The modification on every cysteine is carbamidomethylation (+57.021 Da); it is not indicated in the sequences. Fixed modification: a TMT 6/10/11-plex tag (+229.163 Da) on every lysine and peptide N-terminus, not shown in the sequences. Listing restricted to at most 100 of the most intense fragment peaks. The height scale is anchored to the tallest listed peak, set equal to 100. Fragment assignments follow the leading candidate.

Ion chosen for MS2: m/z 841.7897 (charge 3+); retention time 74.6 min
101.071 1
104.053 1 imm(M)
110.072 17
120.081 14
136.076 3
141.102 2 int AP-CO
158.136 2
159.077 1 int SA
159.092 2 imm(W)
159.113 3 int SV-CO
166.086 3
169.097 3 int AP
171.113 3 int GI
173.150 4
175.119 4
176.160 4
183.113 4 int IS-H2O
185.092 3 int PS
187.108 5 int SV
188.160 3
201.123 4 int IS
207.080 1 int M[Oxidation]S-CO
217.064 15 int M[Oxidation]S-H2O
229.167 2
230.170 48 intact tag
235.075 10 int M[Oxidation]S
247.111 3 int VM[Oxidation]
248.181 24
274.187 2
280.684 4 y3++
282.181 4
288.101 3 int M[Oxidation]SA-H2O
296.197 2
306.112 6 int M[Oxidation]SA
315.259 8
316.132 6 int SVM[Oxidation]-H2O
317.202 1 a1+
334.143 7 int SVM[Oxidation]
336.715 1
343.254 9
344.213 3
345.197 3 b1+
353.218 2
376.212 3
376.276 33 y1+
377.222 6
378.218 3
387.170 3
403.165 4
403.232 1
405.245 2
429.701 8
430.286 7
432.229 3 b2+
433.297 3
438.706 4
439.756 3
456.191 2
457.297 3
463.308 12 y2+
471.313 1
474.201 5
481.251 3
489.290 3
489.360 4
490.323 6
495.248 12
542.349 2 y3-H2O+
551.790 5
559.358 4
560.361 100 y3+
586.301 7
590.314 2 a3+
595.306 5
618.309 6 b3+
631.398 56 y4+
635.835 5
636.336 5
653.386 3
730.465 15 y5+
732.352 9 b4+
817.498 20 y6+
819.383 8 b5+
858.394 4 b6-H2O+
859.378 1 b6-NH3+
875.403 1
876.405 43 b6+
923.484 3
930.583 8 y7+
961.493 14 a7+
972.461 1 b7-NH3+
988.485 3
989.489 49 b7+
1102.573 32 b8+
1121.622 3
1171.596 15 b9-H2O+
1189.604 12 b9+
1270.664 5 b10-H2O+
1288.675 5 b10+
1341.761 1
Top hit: DSWNSGIISVM[Oxidation]SALSVAPSK [99%]
Formula: C105[13C]8H185N25[15N]2O35S
Share of listed intensity explained: 71%
Protein: MICOS complex subunit MIC13 (Micos13, Q8R404)
Protein positions: 83-102
Protein's organism: Mus musculus
Stretches of unproven order: M11-A13

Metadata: Biological source: Mus musculus. Left ventricles homogenized and sonicated, trypsin digested, TMT 10-plex labelled, high-pH reversed-phase fractionated; nanoLC on Easy-nLC, 120 min gradient, Q-Exactive HF DDA top 15. Sample conditions: strain: C57BL/6J; material: heart left ventricle. The digestion used trypsin. Fragmentation: HCD.